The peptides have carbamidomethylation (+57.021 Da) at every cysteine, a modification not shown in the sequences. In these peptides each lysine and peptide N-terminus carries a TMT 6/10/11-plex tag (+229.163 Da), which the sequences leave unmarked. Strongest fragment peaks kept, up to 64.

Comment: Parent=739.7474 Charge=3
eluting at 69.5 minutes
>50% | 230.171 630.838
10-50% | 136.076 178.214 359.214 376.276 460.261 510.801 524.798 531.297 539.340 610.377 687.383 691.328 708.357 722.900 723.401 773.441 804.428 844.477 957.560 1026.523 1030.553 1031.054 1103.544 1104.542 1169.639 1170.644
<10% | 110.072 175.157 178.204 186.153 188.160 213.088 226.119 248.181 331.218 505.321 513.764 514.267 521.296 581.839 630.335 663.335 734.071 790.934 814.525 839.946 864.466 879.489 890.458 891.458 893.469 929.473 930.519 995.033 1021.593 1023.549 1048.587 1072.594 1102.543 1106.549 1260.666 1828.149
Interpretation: ETACKPDIAYAYK, probability 0.99
Mods: only the fixed ones; Molecular formula: C92[13C]12H164N19[15N]3O28S; Error: +3.8 ppm; Protein's organism: Felis catus; Precursor neutral mass: 2216.220 Da; Order not fixed by the main ion series: none
Fragment annotation: 136.076: imm Y, 213.088: PD internal, 230.171: intact tag, 331.218: a1, 359.214: b1, 376.276: y1, 460.261: b2, 524.798: b5++, 531.297: b3, 539.340: y2, 610.377: y3, 630.838: b7++, 663.335: a4, 687.383: b8++, 691.328: b4, 722.900: b9++, 723.401: b9++ M+1, 734.071: precursor-NH3+++, 773.441: y4, 804.428: b10++, 839.946: b11++, 844.477: y5, 879.489: y11++, 957.560: y6, 1048.587: b5, 1072.594: y7, 1169.639: y8, 1170.644: y8 M+1, 1260.666: b7

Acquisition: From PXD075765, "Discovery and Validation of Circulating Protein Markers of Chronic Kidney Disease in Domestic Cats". The sample is from Felis catus. Proteolysis was carried out with trypsin. Data were collected on Orbitrap Fusion Lumos.